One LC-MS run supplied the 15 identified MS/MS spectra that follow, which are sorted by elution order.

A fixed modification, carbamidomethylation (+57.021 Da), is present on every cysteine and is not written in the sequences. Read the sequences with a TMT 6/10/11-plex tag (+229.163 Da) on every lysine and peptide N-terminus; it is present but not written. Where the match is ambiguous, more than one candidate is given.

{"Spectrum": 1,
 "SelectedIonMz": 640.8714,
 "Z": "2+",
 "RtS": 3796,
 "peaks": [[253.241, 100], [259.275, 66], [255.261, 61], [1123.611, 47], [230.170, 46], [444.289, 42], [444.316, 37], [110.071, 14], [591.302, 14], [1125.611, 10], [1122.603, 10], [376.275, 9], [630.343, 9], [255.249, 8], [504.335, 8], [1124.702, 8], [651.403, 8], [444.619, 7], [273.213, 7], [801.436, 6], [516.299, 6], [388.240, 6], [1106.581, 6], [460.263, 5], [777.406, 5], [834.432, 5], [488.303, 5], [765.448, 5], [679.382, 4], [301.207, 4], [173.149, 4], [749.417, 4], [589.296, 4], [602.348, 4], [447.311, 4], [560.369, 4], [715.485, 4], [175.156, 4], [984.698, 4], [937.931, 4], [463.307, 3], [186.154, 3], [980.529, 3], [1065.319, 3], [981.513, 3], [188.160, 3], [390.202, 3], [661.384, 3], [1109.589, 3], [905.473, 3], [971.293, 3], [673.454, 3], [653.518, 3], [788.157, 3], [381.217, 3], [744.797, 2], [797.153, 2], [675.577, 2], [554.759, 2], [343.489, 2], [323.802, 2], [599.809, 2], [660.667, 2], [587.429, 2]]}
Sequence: ASQNFGAK
Estimated probability: 90%
Explained intensity: 21%; Bond coverage: 7 of 7
Identified fragments:
* 230.170 = whole tag
* 273.213 = a1
* 301.207 = b1
* 376.275 = y1
* 388.240 = b2
* 447.311 = y2
* 488.303 = a3
* 504.335 = y3
* 516.299 = b3
* 602.348 = a4
* 630.343 = b4
* 651.403 = y4
* 749.417 = a5
* 765.448 = y5
* 777.406 = b5
* 834.432 = b6
* 905.473 = b7
* 980.529 = y7

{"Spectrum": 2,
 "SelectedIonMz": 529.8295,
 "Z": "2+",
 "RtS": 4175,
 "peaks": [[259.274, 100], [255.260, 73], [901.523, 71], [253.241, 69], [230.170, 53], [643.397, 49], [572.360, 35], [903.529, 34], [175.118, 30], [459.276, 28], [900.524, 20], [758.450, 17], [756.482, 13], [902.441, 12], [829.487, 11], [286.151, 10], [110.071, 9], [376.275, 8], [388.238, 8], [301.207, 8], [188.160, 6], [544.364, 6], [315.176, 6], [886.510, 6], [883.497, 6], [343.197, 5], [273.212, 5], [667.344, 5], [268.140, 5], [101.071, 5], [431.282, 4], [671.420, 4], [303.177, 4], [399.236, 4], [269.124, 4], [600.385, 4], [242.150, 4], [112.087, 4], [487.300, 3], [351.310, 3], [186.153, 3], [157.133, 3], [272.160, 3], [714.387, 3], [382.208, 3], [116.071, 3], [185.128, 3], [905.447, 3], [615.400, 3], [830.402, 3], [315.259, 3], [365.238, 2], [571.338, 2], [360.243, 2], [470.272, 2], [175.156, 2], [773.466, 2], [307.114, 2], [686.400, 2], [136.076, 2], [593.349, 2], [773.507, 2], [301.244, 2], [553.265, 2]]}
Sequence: ASAIALQR
Estimated probability: 99%
Explained intensity: 38%; Bond coverage: 7 of 7
Identified fragments:
* 101.071 = imm. Q
* 112.087 = imm. R-NH3
* 175.118 = y1
* 230.170 = whole tag
* 272.160 = int(SAI)
* 273.212 = a1
* 286.151 = y2-NH3
* 301.207 = b1
* 303.177 = y2
* 343.197 = int(SAIA)
* 360.243 = a2
* 388.238 = b2
* 399.236 = y3-NH3
* 431.282 = a3
* 459.276 = b3
* 470.272 = y4-NH3
* 487.300 = y4
* 544.364 = a4
* 572.360 = b4
* 600.385 = y5
* 615.400 = a5
* 643.397 = b5
* 671.420 = y6
* 756.482 = b6
* 758.450 = y7

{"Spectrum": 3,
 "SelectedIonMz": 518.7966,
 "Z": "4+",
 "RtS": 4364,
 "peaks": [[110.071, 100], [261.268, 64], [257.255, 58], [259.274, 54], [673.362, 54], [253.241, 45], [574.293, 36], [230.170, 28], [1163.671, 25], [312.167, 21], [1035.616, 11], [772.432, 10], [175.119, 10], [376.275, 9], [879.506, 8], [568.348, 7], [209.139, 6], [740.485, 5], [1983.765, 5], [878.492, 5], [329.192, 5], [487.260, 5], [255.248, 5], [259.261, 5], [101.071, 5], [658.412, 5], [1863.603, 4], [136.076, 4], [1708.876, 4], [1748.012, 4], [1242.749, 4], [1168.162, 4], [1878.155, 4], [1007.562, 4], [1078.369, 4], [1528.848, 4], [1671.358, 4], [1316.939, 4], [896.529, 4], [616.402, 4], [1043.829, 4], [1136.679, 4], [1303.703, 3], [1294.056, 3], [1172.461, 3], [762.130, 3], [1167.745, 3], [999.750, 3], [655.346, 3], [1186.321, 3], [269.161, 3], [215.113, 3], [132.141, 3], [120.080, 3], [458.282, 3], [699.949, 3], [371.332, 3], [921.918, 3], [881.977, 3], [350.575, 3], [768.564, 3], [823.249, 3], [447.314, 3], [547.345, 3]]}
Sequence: KLDYGQHVVSGTPGR
Estimated probability: 99%
Explained intensity: 45%; Bond coverage: 8 of 14
Identified fragments:
* 101.071 = imm. Q
* 110.071 = imm. H
* 136.076 = imm. Y
* 175.119 = y1
* 215.113 = y2-NH3
* 230.170 = whole tag
* 312.167 = y3-NH3
* 329.192 = y3
* 487.260 = y5
* 574.293 = y6
* 655.346 = y7-H2O
* 673.362 = y7
* 772.432 = y8
* 1035.616 = b5
* 1163.671 = b6

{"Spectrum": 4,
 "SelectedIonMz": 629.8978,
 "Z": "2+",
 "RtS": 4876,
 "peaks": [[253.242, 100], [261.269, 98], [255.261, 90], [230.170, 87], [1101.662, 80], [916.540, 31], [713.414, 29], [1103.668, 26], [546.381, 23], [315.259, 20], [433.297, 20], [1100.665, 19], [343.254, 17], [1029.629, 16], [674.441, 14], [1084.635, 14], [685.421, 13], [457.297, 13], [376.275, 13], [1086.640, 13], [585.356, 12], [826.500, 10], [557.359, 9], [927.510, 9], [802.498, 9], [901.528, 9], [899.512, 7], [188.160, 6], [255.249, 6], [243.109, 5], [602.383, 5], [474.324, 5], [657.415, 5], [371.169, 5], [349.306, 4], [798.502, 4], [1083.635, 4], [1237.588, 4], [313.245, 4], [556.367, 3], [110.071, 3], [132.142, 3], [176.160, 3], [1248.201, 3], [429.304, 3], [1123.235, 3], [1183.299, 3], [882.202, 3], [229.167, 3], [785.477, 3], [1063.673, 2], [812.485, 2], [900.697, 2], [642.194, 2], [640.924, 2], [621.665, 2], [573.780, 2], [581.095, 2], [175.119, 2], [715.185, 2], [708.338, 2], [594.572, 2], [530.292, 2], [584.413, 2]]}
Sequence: INQQLGK
Estimated probability: 99%
Explained intensity: 38%; Bond coverage: 6 of 6
Identified fragments:
* 230.170 = whole tag
* 315.259 = a1
* 343.254 = b1
* 371.169 = int(NQQ)
* 376.275 = y1
* 429.304 = a2
* 433.297 = y2
* 457.297 = b2
* 546.381 = y3
* 557.359 = a3
* 585.356 = b3
* 657.415 = y4-NH3
* 674.441 = y4
* 685.421 = a4
* 713.414 = b4
* 785.477 = y5-NH3
* 798.502 = a5
* 802.498 = y5
* 826.500 = b5
* 899.512 = y6-NH3
* 916.540 = y6

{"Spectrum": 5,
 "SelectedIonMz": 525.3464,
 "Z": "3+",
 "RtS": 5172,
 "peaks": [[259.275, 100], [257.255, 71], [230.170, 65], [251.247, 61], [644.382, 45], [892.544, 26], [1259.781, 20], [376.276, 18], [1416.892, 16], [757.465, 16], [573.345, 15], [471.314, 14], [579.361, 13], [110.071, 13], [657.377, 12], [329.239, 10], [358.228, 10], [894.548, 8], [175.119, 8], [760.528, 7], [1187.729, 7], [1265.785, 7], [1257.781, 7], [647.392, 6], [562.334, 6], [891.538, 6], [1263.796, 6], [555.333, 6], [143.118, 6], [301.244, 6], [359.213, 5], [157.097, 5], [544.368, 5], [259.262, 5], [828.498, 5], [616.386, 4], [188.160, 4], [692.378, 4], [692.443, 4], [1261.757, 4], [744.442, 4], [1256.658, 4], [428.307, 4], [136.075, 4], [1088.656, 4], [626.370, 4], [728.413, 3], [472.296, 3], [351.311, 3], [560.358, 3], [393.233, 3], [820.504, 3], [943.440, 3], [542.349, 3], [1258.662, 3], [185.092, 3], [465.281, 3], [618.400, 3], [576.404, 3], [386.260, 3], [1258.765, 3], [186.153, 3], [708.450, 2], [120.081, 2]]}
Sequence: VVNDALKK
Estimated probability: 90%
Explained intensity: 17%; Bond coverage: 6 of 7
Identified fragments:
* 230.170 = whole tag
* 301.244 = a1
* 329.239 = b1
* 376.276 = y1
* 428.307 = b2
* 542.349 = b3
* 657.377 = b4
* 728.413 = b5

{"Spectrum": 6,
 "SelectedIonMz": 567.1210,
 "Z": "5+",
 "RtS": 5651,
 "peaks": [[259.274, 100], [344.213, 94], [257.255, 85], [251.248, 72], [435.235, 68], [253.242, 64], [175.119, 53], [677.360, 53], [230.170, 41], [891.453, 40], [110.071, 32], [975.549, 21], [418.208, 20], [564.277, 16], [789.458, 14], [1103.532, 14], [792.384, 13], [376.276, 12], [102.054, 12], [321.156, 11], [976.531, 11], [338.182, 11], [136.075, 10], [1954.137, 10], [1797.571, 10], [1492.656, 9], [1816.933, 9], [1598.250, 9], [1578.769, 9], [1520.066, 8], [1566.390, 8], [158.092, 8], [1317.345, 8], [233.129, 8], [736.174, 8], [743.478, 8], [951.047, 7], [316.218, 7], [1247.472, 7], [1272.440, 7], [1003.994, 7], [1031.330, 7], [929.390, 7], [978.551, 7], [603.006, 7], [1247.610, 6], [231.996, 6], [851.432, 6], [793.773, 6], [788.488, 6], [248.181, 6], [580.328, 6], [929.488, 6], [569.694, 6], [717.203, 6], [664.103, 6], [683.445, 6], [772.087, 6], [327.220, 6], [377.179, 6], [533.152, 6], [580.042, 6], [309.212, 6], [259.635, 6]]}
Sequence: NPPPMRPRPVKPDVDIEPYR
Estimated probability: 90%
Explained intensity: 41%; Bond coverage: 9 of 19
Identified fragments:
* 102.054 = imm. E
* 136.075 = imm. Y
* 158.092 = y1-NH3
* 175.119 = y1
* 230.170 = whole tag
* 316.218 = a1
* 321.156 = y2-NH3
* 338.182 = y2
* 344.213 = b1
* 418.208 = y3-NH3
* 435.235 = y3
* 564.277 = y4
* 677.360 = y5
* 792.384 = y6
* 891.453 = y7
* 1103.532 = y9

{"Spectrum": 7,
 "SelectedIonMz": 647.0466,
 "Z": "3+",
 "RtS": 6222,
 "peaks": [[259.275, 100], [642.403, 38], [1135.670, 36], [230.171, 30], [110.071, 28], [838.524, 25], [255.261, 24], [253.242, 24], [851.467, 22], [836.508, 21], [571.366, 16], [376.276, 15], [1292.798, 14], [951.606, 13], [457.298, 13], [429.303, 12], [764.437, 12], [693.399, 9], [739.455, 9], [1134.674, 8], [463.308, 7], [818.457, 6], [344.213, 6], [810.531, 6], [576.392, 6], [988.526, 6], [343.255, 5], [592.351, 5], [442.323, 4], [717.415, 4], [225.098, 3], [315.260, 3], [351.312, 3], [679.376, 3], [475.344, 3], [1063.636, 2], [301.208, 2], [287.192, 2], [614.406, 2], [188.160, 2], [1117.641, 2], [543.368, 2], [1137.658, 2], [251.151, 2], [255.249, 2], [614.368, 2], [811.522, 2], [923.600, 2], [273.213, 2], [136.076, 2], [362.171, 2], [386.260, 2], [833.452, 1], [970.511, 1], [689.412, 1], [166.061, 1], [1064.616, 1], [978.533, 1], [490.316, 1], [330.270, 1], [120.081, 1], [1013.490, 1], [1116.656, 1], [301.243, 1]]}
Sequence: IVEAPVLHSATESK
Estimated probability: 99%
Explained intensity: 44%; Bond coverage: 13 of 13
Identified fragments:
* 110.071 = imm. H
* 230.171 = whole tag
* 315.260 = a1
* 343.255 = b1
* 376.276 = y1
* 442.323 = b2
* 463.308 = y2
* 543.368 = a3
* 571.366 = b3
* 592.351 = y3
* 614.406 = a4
* 642.403 = b4
* 693.399 = y4
* 739.455 = b5
* 764.437 = y5
* 810.531 = a6
* 833.452 = y6-H2O
* 838.524 = b6
* 851.467 = y6
* 951.606 = b7
* 970.511 = y7-H2O
* 988.526 = y7

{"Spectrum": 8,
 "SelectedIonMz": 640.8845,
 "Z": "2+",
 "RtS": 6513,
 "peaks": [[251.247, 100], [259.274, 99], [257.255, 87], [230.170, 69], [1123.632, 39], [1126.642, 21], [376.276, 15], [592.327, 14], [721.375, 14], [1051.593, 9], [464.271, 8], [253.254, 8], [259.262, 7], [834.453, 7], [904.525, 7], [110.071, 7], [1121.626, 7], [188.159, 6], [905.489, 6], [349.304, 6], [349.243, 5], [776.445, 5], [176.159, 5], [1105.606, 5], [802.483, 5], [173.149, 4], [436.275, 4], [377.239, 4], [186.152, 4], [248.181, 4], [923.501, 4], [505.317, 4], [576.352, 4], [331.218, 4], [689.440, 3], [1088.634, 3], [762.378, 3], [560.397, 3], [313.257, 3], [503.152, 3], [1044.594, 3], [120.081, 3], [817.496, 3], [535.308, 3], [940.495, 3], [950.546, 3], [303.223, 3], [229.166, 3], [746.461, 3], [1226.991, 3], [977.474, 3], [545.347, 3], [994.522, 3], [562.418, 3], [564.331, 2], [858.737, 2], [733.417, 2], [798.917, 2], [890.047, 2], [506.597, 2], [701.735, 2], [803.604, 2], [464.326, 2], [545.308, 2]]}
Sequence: FSAGELAK
Estimated probability: 99%
Explained intensity: 26%; Bond coverage: 7 of 7
Identified fragments:
* 120.081 = imm. F
* 230.170 = whole tag
* 349.243 = a1
* 376.276 = y1
* 377.239 = b1
* 436.275 = a2
* 464.271 = b2
* 535.308 = b3
* 560.397 = y3
* 564.331 = a4
* 592.327 = b4
* 689.440 = y4
* 721.375 = b5
* 746.461 = y5
* 817.496 = y6
* 834.453 = b6
* 904.525 = y7
* 905.489 = b7

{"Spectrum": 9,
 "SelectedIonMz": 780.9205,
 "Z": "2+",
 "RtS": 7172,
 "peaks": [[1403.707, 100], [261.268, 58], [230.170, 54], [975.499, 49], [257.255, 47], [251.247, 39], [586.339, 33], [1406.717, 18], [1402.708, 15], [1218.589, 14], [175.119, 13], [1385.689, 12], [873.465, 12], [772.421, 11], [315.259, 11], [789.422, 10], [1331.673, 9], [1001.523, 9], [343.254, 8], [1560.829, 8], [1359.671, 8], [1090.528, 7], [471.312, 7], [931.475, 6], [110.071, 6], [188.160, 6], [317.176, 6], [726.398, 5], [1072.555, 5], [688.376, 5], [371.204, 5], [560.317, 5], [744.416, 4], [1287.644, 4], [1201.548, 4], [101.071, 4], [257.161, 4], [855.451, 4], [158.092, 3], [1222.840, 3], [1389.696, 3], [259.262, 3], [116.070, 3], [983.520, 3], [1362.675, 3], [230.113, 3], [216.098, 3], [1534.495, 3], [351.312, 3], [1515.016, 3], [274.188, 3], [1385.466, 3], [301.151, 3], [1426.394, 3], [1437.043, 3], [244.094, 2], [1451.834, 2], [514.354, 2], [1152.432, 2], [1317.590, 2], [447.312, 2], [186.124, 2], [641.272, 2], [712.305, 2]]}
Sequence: LQDWTQATNVR
Estimated probability: 99%
Explained intensity: 43%; Bond coverage: 9 of 10
Identified fragments:
* 101.071 = imm. Q
* 158.092 = y1-NH3
* 175.119 = y1
* 230.170 = whole tag
* 257.161 = y2-NH3
* 274.188 = y2
* 301.151 = int(TQA)
* 315.259 = a1
* 343.254 = b1
* 371.204 = y3-NH3
* 471.312 = b2
* 560.317 = y5
* 586.339 = b3
* 688.376 = y6
* 772.421 = b4
* 789.422 = y7
* 855.451 = b5-H2O
* 873.465 = b5
* 975.499 = y8
* 983.520 = b6-H2O
* 1001.523 = b6
* 1072.555 = b7
* 1090.528 = y9
* 1201.548 = y10-NH3
* 1218.589 = y10
* 1287.644 = b9
* 1560.829 = precursor

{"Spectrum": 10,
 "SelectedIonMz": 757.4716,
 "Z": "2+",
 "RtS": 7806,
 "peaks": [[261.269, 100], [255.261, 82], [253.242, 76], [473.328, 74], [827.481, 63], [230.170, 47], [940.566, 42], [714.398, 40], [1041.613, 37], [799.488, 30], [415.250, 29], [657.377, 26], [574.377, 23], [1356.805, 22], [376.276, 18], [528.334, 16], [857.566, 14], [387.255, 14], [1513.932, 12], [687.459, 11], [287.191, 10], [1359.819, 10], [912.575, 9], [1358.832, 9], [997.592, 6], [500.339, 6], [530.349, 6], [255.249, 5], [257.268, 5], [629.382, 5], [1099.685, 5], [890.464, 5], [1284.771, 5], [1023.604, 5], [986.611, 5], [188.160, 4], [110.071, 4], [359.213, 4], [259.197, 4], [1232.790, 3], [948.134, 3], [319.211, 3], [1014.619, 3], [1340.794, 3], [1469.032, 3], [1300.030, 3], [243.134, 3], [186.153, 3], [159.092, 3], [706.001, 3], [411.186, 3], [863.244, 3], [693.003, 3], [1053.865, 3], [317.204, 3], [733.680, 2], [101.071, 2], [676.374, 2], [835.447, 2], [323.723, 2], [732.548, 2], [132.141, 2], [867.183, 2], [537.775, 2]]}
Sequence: GQLEGLITPK
Estimated probability: 99%
Explained intensity: 58%; Bond coverage: 9 of 9
Identified fragments:
* 101.071 = imm. Q
* 230.170 = whole tag
* 243.134 = int(LE)
* 259.197 = a1
* 287.191 = b1
* 376.276 = y1
* 387.255 = a2
* 415.250 = b2
* 473.328 = y2
* 500.339 = a3
* 528.334 = b3
* 574.377 = y3
* 629.382 = a4
* 657.377 = b4
* 687.459 = y4
* 714.398 = b5
* 799.488 = a6
* 827.481 = b6
* 857.566 = y6
* 912.575 = a7
* 940.566 = b7
* 986.611 = y7
* 1023.604 = b8-H2O
* 1041.613 = b8
* 1099.685 = y8
* 1513.932 = precursor

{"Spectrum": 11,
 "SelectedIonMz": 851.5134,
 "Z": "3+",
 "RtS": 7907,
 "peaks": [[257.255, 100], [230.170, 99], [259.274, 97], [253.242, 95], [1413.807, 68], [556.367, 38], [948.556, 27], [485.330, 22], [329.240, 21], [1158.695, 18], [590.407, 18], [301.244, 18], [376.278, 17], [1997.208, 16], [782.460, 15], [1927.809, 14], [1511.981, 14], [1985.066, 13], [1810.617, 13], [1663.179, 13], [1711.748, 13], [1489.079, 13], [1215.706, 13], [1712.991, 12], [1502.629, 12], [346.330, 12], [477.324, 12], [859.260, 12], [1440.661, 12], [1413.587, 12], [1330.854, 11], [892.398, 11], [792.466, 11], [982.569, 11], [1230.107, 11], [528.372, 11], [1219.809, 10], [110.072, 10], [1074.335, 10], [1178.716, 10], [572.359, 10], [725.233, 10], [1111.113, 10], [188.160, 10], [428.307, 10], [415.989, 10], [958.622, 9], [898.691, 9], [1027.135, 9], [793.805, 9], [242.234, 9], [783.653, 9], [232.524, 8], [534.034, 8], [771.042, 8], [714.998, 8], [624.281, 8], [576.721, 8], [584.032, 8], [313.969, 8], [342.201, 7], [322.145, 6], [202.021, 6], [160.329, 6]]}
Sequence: VVGAPEKPTGPLGVSDITK
Estimated probability: 99%
Explained intensity: 36%; Bond coverage: 13 of 18
Identified fragments:
* 230.170 = whole tag
* 301.244 = a1
* 329.240 = b1
* 376.278 = y1
* 428.307 = b2
* 477.324 = y2
* 485.330 = b3
* 528.372 = a4
* 556.367 = b4
* 590.407 = y3
* 782.460 = b6
* 792.466 = y5
* 948.556 = y7
* 1158.695 = y9
* 1215.706 = y10
* 1413.807 = y12

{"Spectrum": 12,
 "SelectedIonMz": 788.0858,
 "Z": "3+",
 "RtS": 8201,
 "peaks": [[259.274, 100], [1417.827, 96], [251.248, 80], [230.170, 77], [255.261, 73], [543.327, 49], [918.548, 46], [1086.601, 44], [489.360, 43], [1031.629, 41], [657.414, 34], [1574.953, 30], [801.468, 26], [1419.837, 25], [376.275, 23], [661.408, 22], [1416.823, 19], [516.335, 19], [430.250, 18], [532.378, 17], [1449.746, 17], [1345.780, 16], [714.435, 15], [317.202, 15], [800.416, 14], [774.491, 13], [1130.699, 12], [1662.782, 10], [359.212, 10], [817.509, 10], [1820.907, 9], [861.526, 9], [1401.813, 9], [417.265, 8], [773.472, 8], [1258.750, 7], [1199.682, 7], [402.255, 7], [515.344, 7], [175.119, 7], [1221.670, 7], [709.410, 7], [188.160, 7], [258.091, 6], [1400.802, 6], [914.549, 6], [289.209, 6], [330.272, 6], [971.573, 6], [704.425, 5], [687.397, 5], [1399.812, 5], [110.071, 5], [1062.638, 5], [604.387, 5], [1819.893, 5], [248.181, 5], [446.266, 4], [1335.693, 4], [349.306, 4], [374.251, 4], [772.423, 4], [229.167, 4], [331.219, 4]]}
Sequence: EALPCINNCMLIGDKR
Estimated probability: 99%
Explained intensity: 23%; Bond coverage: 11 of 15
Identified fragments:
* 175.119 = y1
* 230.170 = whole tag
* 331.219 = a1
* 359.212 = b1
* 402.255 = a2
* 430.250 = b2
* 515.344 = a3
* 532.378 = y2
* 543.327 = b3
* 687.397 = y4-NH3
* 704.425 = y4
* 772.423 = a5
* 800.416 = b5
* 817.509 = y5
* 1221.670 = y8
* 1335.693 = y9
* 1449.746 = y10
* 1819.893 = y13
* 1820.907 = y13 isotope
Likely interfering peptide: SQVLGSIGDLK, charge 2, m/z 787.98; its peaks: y1 376.275, y2 489.360, y3 604.387, b4 657.414, y4 661.408, b5 714.435, y5 774.491, b6 801.468, y6 861.526, b7 914.549, y7 918.548, b8 971.573, y8 1031.629, b9 1086.601, y9 1130.699, b10 1199.682, y10 1258.750

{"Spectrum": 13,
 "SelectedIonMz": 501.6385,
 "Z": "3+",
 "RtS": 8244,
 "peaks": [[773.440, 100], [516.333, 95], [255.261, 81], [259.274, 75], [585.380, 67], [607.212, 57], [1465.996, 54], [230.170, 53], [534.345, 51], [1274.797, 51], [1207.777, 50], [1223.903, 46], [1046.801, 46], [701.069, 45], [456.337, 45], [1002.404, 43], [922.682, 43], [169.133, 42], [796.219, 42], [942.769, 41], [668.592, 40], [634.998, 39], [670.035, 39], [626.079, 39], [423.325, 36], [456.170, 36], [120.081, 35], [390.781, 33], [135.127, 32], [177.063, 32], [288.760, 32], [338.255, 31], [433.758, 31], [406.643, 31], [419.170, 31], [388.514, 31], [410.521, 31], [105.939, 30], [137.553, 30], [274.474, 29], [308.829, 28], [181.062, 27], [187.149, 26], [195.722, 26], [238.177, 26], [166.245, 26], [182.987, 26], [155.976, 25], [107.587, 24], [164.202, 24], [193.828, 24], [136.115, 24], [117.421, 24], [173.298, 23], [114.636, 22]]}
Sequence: ILEMGPVGTK
Estimated probability: 90%
Explained intensity: 19%; Bond coverage: 4 of 9
Identified fragments:
* 230.170 = whole tag
* 456.337 = b2
* 516.333 = y3-H2O
* 534.345 = y3
* 585.380 = b3
* 773.440 = b5

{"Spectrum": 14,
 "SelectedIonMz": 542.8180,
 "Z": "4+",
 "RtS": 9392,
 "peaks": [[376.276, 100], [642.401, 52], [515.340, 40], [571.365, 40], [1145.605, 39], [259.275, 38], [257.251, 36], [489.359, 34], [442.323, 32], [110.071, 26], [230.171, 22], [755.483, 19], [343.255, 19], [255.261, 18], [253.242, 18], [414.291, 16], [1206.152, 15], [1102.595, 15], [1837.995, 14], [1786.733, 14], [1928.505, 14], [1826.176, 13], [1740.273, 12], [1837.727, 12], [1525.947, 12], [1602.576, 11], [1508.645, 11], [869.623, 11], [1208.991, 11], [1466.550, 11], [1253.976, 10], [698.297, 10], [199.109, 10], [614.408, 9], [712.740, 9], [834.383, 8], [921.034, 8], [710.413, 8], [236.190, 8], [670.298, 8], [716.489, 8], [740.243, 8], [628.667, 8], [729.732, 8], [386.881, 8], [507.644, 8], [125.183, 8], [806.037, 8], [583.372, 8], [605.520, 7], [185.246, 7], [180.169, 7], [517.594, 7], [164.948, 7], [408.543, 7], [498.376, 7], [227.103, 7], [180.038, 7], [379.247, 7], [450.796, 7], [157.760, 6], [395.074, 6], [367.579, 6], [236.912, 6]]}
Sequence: LVEALCTEHGINLLK
Estimated probability: 99%
Explained intensity: 41%; Bond coverage: 9 of 14
Identified fragments:
* 110.071 = imm. H
* 230.171 = whole tag
* 343.255 = b1
* 376.276 = y1
* 442.323 = b2
* 489.359 = y2
* 571.365 = b3
* 614.408 = a4
* 642.401 = b4
* 716.489 = y4
* 755.483 = b5
* 1145.605 = b8

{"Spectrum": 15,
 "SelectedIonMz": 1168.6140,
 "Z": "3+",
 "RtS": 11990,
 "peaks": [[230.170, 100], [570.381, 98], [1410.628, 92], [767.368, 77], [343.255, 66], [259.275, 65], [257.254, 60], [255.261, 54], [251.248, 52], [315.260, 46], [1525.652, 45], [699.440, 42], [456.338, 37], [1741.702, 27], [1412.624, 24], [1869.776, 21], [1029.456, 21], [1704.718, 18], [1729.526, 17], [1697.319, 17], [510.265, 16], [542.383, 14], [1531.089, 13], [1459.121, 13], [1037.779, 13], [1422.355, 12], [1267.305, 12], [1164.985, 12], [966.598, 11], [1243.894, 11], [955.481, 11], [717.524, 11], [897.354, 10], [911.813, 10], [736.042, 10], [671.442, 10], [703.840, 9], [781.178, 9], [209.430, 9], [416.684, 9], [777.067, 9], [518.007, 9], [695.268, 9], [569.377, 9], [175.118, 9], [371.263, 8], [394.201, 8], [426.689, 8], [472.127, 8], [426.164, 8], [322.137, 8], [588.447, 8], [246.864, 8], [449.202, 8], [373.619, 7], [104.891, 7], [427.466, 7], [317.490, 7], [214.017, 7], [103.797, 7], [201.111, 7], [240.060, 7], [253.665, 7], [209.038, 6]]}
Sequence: ILNPPFKPAVVQTDDAFYFDQEFTSR
Estimated probability: 90%
Explained intensity: 52%; Bond coverage: 11 of 25
Identified fragments:
* 175.118 = y1
* 230.170 = whole tag
* 315.260 = a1
* 343.255 = b1
* 426.164 = int(YFD)
* 456.338 = b2
* 510.265 = y4
* 542.383 = a3
* 570.381 = b3
* 699.440 = int(PPFK)
* 767.368 = y6
* 1029.456 = y8
* 1410.628 = y11
* 1525.652 = y12
* 1741.702 = y14
* 1869.776 = y15

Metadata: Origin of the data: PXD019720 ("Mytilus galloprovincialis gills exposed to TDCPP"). Source organism: Mytilus galloprovincialis. Sample details: run type: fraction series; material: gills; mixed conditions: control, solvent control (acetone) and TDCPP 10 µg/L at 7 and 28 days; extract: high pH reversed-phase peptide fraction; fraction: fraction 6. Digest: trypsin. Which instrument? LTQ Orbitrap Elite.